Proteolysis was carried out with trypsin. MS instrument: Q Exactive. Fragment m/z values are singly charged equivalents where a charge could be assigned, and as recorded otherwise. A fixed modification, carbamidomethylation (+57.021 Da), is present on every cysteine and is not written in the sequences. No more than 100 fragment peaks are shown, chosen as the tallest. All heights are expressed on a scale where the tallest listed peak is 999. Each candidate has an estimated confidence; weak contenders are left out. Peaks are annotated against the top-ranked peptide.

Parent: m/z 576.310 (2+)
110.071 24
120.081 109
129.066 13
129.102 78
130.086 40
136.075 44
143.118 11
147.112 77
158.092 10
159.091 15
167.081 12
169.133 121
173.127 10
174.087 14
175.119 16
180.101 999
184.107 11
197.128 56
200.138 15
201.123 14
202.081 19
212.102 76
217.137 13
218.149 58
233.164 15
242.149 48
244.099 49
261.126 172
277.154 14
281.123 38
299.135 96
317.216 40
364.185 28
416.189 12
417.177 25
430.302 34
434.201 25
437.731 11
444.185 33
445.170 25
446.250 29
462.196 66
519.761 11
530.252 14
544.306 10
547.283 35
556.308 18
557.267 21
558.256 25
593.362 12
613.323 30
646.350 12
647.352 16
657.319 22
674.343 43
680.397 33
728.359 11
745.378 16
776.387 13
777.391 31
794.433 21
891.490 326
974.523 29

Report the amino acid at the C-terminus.
Lysine, written K.

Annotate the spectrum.
  129.102 y(1)-H2O
  130.086 y(1)-NH3
  136.075 imm(Y)
  147.112 y(1)
  197.128 b(2)-CH4SO
  200.138 y(2)-H2O
  201.123 y(2)-NH3
  218.149 y(2)
  261.126 b(2)
  281.123 int PNS-H2O
  299.135 int PNS
  317.216 y(3)
  364.185 int SYL
  430.302 y(4)
  437.731 y(8)-NH3²⁺
  446.250 y(8)²⁺
  462.196 int PNSY
  519.761 y(9)²⁺
  544.306 p-CH4SO²⁺
  593.362 y(5)
  674.343 int PNSYLV
  680.397 y(6)
  794.433 y(7)
  891.490 y(8)
  974.523 y(9)-CH4SO

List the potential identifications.
IM[Oxidation]PNSYLVAK [99%]

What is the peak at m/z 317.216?
m/z 317.216 is y(3): the last 3 residues (VAK), charge 1+.

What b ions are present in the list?
b2.

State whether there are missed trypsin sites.
It has none.

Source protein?
Squalene monooxygenase (DASC09_031670, A0AAV5QMT2, Saccharomycopsis crataegensis), residues 309 to 318.